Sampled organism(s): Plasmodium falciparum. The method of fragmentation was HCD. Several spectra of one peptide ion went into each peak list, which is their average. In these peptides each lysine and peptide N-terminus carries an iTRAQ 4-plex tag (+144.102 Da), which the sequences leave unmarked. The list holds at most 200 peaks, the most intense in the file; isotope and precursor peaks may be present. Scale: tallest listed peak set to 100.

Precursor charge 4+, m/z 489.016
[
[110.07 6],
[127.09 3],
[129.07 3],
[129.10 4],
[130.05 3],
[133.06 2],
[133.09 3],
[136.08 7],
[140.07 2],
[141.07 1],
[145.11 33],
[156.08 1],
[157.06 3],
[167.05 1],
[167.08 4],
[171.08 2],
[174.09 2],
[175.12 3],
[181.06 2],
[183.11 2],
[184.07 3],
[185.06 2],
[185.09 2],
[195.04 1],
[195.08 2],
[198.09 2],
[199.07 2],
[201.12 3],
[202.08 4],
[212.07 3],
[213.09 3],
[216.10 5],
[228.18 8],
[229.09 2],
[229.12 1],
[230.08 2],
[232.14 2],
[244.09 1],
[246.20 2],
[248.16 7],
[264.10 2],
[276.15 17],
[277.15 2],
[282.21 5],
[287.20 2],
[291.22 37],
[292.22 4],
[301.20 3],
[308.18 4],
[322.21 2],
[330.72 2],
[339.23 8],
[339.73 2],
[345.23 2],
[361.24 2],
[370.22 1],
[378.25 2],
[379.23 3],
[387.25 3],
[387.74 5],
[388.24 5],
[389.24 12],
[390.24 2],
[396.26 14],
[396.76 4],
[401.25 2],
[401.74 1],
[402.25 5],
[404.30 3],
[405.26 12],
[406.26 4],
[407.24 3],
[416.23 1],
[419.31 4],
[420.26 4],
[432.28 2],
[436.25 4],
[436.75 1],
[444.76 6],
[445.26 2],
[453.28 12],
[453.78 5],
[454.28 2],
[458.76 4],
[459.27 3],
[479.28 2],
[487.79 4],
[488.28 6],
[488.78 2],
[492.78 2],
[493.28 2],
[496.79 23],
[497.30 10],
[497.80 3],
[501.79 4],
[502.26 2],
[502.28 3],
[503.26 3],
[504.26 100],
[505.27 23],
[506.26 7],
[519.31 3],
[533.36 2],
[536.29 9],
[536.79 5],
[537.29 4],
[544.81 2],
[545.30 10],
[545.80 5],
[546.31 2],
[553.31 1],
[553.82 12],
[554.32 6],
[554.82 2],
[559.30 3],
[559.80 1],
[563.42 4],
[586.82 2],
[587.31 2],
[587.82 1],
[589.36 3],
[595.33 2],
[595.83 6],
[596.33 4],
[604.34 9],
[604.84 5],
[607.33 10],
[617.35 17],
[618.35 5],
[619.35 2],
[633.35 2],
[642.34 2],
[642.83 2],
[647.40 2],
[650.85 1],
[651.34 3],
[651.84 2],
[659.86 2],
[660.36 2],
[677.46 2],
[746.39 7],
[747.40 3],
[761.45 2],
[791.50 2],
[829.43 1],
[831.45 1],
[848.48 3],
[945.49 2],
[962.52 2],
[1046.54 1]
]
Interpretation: MLDLETNSNNNKK
Posterior probability: 99%
Modified residues: only the fixed ones
Share of listed intensity explained: 65%
Bonds covered: 12 of 12
Order taken from the database: none
Fragment annotation:
| m/z | ion |
|---|---|
| 291.22 | y1 |
| 563.42 | y2 |
| 282.21 | y2++ |
| 677.46 | y3 |
| 339.23 | y3++ |
| 791.50 | y4 |
| 396.26 | y4++ |
| 453.28 | y5++ |
| 496.79 | y6++ |
| 553.82 | y7++ |
| 604.34 | y8++ |
| 276.15 | b1 |
| 389.24 | b2 |
| 504.26 | b3 |
| 617.35 | b4 |
| 746.39 | b5 |
| 330.72 | y3-NH3++ |
| 387.74 | y4-NH3++ |
| 444.76 | y5-NH3++ |
| 544.81 | y7-H2O++ |
| 545.30 | y7-NH3++ |
| 595.33 | y8-H2O++ |
| 595.83 | y8-NH3++ |
| 659.86 | y9-H2O++ |
| 660.36 | y9-NH3++ |
| 829.43 | b6-H2O |
| 248.16 | a1 |
| 361.24 | a2 |
| 589.36 | a4 |
| 174.09 | internal NS-CO |
| 184.07 | internal NS-H2O |
| 198.09 | internal TN-H2O |
| 201.12 | internal LD-CO |
| 202.08 | internal NS |
| 216.10 | internal TN |
| 229.09 | internal NN |
| 229.12 | internal LD |
| 387.25 | internal NK |
| 145.11 | whole tag |
| 277.15 | b1 isotope |
| 292.22 | y1 isotope |
| 339.73 | y3++ isotope |
| 390.24 | b2 isotope |
| 396.76 | y4++ isotope |
| 445.26 | y5-NH3++ isotope |
| 453.78 | y5++ isotope |
| 454.28 | y5++ 2nd isotope |
| 497.30 | y6++ isotope |
| 497.80 | y6++ 2nd isotope |
| 505.27 | b3 isotope |
| 506.26 | b3 2nd isotope |
| 545.80 | y7-NH3++ isotope |
| 546.31 | y7-NH3++ 2nd isotope |
| 554.32 | y7++ isotope |
| 554.82 | y7++ 2nd isotope |
| 596.33 | y8-NH3++ isotope |
| 604.84 | y8++ isotope |
| 618.35 | b4 isotope |
| 619.35 | b4 2nd isotope |
| 747.40 | b5 isotope |